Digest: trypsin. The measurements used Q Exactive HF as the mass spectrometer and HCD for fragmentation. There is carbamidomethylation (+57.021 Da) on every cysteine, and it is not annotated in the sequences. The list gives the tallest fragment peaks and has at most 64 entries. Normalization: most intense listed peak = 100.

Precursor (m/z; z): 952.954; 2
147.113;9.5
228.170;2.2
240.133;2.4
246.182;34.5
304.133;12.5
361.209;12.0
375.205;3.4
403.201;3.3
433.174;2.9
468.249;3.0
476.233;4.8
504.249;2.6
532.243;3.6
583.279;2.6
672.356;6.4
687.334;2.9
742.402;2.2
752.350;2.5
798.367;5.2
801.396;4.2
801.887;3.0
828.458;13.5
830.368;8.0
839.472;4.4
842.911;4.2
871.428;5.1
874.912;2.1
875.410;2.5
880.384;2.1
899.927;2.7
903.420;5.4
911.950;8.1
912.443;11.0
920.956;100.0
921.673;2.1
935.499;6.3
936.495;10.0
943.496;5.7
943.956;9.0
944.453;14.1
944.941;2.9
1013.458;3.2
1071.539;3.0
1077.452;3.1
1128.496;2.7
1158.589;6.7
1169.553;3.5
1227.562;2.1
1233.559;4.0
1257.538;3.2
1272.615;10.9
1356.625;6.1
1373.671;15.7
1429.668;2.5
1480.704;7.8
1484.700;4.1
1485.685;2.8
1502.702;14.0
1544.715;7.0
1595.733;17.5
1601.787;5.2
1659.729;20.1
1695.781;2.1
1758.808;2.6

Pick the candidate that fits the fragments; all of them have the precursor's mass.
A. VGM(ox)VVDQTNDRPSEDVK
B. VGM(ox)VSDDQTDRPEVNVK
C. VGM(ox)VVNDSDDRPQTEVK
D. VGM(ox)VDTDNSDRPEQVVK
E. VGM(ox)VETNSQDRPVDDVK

E (VGM(ox)VETNSQDRPVDDVK).

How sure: 99%
What each peak is: 147.113 -> y1 | 228.170 -> y2-H2O | 240.133 -> b3-CH4SO | 246.182 -> y2 | 304.133 -> b3 | 361.209 -> y3 | 375.205 -> a4 | 403.201 -> b4 | 433.174 -> internal GM(ox)VE | 468.249 -> b5-CH4SO | 476.233 -> y4 | 504.249 -> a5 | 532.243 -> b5 | 672.356 -> y6 | 687.334 -> y12++ | 801.396 -> y14++ | 828.458 -> y7 | 830.368 -> b15++ | 842.911 -> y15-CH4SO++ | 874.912 -> y15++ | 875.410 -> y15++ 13C | 903.420 -> y16++ | 920.956 -> prec-CH4SO++ | 943.496 -> y8 | 943.956 -> prec-H2O++ | 944.453 -> prec-NH3++ | 1013.458 -> b10-CH4SO | 1071.539 -> y9 | 1077.452 -> b10 | 1158.589 -> y10 | 1169.553 -> b11-CH4SO | 1233.559 -> b11 | 1272.615 -> y11 | 1356.625 -> y12-NH3 | 1373.671 -> y12 | 1429.668 -> b13 | 1480.704 -> b14-CH4SO | 1484.700 -> y13-H2O | 1485.685 -> y13-NH3 | 1502.702 -> y13 | 1544.715 -> b14 | 1595.733 -> b15-CH4SO | 1601.787 -> y14 | 1659.729 -> b15 | 1758.808 -> b16